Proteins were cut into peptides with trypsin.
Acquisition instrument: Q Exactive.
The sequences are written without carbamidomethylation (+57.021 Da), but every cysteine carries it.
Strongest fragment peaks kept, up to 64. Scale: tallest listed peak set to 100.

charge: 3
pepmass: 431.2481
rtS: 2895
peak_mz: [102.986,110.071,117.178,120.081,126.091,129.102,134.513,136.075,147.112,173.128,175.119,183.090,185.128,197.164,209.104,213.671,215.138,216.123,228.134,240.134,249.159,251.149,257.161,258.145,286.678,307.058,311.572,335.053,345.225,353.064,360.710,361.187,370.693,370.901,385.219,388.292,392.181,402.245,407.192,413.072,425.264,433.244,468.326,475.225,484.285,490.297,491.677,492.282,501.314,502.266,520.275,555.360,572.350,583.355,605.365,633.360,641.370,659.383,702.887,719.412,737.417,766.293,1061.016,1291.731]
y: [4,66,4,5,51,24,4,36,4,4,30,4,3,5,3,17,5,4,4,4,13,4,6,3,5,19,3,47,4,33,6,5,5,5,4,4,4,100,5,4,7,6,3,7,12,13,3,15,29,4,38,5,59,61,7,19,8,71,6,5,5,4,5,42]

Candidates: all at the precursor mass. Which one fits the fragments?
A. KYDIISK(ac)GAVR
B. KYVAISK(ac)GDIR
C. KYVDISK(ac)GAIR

The answer is KYDIISK(ac)GAVR, option A. Counting the matched b and y ions gives 9 for A, 1 for B and 1 for C.

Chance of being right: 99%
Annotation:
126.091	immonium K(ac)-NH3
136.075	immonium Y
175.119	y1
228.134	internal K(ac)G
240.134	internal SK(ac)-H2O
257.161	y2-NH3
258.145	internal SK(ac)
286.678	y5²⁺
345.225	y3
385.219	y4-NH3
392.181	internal YDI
402.245	y4
407.192	b3
492.282	y9-NH3²⁺
502.266	b4-H2O
520.275	b4
572.350	y5
605.365	a5
633.360	b5
641.370	y6-H2O
659.383	y6
1291.731	prec